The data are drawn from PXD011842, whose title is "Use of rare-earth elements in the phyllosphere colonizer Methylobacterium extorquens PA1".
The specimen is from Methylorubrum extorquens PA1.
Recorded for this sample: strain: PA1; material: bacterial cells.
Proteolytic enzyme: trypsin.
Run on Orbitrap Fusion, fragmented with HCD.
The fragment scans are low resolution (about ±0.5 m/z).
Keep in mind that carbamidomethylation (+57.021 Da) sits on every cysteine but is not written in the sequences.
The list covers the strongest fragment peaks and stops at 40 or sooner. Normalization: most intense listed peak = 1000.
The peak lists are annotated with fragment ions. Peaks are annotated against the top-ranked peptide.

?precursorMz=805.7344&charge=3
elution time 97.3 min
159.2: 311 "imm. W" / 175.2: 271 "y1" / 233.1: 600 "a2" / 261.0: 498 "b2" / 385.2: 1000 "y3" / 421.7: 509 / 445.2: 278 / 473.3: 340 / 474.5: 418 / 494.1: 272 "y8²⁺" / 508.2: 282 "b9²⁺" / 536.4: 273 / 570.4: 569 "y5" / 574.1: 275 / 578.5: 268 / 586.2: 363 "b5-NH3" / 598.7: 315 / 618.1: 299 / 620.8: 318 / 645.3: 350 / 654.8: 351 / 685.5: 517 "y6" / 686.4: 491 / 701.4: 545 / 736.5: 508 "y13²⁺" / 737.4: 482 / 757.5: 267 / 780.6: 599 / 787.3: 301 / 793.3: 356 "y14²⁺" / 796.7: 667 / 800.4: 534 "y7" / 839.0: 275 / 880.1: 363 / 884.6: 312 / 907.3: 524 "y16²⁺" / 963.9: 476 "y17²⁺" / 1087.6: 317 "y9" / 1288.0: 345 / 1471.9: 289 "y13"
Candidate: MEDNLDLIALAETWDN[Deamidated]GKPIR
Conf.: 99%
Mods: deamidation on N16; Formula: C105H167N27O36S; Mass error: +1.1 ppm; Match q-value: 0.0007; Stretches of unproven order: M1-E2, D3-N4, D6-L7, L10-E12, G17-K18, P19-I20